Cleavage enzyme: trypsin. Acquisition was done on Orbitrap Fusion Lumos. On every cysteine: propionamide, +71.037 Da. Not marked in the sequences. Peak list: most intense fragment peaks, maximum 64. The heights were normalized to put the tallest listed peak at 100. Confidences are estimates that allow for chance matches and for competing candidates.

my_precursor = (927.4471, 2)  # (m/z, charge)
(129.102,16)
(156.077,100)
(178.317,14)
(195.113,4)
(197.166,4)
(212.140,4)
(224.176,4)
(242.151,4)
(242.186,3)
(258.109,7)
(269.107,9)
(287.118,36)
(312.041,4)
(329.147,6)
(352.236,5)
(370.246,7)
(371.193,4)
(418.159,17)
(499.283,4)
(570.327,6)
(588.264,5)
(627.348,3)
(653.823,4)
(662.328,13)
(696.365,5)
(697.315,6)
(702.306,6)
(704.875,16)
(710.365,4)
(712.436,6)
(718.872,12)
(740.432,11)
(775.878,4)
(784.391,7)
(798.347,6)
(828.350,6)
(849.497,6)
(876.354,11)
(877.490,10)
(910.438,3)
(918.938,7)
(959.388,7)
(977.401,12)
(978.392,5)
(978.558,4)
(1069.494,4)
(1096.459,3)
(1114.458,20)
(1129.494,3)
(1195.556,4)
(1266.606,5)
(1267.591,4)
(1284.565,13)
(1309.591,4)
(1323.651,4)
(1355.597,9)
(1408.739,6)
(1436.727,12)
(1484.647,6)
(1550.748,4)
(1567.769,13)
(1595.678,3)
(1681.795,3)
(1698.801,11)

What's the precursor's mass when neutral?
Subtract 1.00728 from the m/z and multiply the result by 2: 1852.880 Da.

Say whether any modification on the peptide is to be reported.
Nope.

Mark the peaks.
mz,ion
156.077,y1
287.118,y2
1114.458,y9
418.159,y3
1567.769,b14
1284.565,y11
662.328,b12++
977.401,y8
718.872,b13++
1436.727,b13
740.432,b7
1698.801,b15
876.354,y7
877.490,b8
269.107,y2-H2O
1355.597,y12
258.109,internal-QE
370.246,b3
959.388,y8-H2O
918.938,p-NH3++
784.391,b14++
1408.739,a13
570.327,b5
798.347,y14-NH3++
329.147,internal-QEA
1484.647,y13
849.497,a8
712.436,a7
702.306,y6
352.236,b3-H2O
588.264,y5
242.151,internal-LQ
224.176,b2-H2O
1323.651,b12
1550.748,b14-NH3
371.193,internal-LQE
499.283,b4
775.878,b14-NH3++
1595.678,y14-NH3
1096.459,y9-H2O
627.348,b6
1681.795,b15-NH3
242.186,b2

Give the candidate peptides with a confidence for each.
KLQEAGIHTCNGLMMH (0.99)

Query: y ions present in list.
y1, y2, y3, y5, y6, y7, y8, y9, y11, y12 and y13.

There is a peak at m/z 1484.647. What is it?
That peak, m/z 1484.647, is y13: the last 13 residues (EAGIHTCNGLMMH), charge 1+.

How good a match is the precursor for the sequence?
Theoretical m/z = 927.4446, thus error = +2.7 ppm.

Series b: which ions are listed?
b2, b3, b4, b5, b6, b7, b8, b12, b13, b14 and b15.